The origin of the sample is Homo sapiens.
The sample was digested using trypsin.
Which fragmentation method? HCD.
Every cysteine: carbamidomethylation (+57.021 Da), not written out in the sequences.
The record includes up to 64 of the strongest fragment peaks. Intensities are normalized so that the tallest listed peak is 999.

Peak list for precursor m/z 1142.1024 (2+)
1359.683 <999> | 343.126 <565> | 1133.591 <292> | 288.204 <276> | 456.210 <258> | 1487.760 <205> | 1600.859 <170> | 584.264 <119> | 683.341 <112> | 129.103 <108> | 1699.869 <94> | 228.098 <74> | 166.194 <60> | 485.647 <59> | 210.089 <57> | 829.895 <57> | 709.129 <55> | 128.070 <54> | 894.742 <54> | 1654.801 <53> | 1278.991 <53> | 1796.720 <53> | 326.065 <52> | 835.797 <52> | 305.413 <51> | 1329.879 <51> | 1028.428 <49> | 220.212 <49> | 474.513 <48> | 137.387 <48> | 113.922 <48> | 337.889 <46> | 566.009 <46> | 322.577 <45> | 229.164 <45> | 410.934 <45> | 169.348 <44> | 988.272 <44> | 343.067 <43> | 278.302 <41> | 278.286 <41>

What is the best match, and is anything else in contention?
(+42.01)-NADLQVLKPEPELVYEDLR, 90%

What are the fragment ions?
210.089 b_2-H2O+, 228.098 b_2+, 288.204 y_2+, 343.126 b_3+, 456.210 b_4+, 584.264 b_5+, 683.341 b_6+, 1133.591 y_9+, 1359.683 y_11+, 1487.760 y_12+, 1600.859 y_13+

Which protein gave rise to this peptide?
Polymeric immunoglobulin receptor (PIGR, P01833), residues 232 to 250.

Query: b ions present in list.
b2, b3, b4, b5 and b6.